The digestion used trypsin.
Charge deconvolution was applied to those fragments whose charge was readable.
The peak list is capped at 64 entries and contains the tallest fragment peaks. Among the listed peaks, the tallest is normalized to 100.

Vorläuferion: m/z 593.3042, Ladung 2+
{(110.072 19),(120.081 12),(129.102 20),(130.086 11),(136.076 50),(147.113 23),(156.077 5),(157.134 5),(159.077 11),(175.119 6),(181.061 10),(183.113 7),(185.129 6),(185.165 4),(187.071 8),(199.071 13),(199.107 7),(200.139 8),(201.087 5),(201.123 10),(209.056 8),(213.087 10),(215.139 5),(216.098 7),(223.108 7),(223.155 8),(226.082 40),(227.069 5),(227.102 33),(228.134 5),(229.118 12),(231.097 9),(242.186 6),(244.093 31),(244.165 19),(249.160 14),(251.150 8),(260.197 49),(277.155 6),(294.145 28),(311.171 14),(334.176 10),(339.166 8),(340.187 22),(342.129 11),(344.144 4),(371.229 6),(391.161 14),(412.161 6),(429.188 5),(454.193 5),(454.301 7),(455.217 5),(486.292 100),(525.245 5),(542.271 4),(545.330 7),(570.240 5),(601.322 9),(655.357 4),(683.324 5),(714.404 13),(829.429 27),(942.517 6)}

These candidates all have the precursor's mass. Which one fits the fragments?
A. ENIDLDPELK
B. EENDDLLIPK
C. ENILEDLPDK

Candidate A.

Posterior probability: 99%
Marked peaks: y1-H2O = 129.102 | y1-NH3 = 130.086 | y1 = 147.113 | internal PE-CO = 199.107 | internal NI-CO = 200.139 | internal ID-CO = 201.123 | internal DP = 213.087 | a2 = 216.098 | b2-H2O = 226.082 | b2-NH3 = 227.069 | internal PE = 227.102 | internal NI = 228.134 | internal ID = 229.118 | y2-H2O = 242.186 | b2 = 244.093 | y2 = 260.197 | b3-H2O = 339.166 | internal PEL = 340.187 | internal DPE = 342.129 | internal DLD = 344.144 | y3-H2O = 371.229 | b4-H2O = 454.193 | internal LDPE = 455.217 | y4 = 486.292 | y5 = 601.322 | y6 = 714.404 | y7 = 829.429 | y8 = 942.517